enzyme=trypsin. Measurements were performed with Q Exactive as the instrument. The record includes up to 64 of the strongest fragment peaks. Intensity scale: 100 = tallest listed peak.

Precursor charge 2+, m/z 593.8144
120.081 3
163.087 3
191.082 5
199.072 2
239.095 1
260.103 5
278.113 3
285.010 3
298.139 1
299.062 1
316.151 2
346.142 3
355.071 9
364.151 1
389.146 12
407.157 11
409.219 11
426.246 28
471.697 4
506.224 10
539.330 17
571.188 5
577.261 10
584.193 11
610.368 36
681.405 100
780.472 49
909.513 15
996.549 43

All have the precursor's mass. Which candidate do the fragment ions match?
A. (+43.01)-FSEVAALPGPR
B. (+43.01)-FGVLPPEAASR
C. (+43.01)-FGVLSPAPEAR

(A)
b and y ion matches: 12 for A, 2 for B and 2 for C.

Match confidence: 85%
Fragment matches:
immonium F: 120.08
a1: 163.09
b1: 191.08
b2-H2O: 260.10
b2: 278.11
int SEV-H2O: 298.14
int SEV: 316.15
b3-H2O: 389.15
b3: 407.16
y4-NH3: 409.22
y4: 426.25
b4: 506.22
y5: 539.33
b5: 577.26
y6: 610.37
y7: 681.41
y8: 780.47
y9: 909.51
y10: 996.55